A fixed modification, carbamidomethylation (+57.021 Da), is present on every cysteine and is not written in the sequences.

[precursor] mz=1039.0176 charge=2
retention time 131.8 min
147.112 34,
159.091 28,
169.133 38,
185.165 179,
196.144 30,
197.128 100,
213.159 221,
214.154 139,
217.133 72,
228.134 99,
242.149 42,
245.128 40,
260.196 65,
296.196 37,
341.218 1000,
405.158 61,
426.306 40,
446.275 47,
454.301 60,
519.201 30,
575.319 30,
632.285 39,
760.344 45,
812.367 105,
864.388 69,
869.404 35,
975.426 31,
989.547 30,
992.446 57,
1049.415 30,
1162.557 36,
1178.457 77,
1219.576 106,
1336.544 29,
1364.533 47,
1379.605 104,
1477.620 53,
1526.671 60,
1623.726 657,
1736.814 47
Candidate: IVQIPFCGGIQCEEWIK
Match probability: 99%
PTMs: only the fixed ones; Chemical formula: C94H145N23O26S2; Matched intensity: 86%; Cleavages seen: 13 of 16; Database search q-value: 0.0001; Taxon: Sparus aurata; Precursor neutral mass: 2076.021 Da
Fragment assignments: 147.11 (y1), 159.09 (imm W), 185.17 (a2), 213.16 (b2), 214.15 (internal QI-CO), 217.13 (internal PF-CO), 228.13 (internal VQ), 242.15 (internal QI), 245.13 (internal PF), 260.20 (y2), 341.22 (b3), 405.16 (internal PFC), 426.31 (a4), 446.28 (y3), 454.30 (b4), 519.20 (internal PFCGG), 575.32 (y4), 632.29 (internal PFCGGI), 812.37 (y13²⁺), 864.39 (y6), 975.43 (y7-NH3), 992.45 (y7), 1162.56 (y9), 1219.58 (y10), 1379.61 (y11), 1526.67 (y12), 1623.73 (y13), 1736.81 (y14)

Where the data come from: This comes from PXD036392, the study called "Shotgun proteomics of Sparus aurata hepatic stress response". Species of origin: Sparus aurata. Sample conditions: material: liver; trial: net handling; time: 45 days. The protein sample was treated with trypsin for digestion. Spectra from Q Exactive.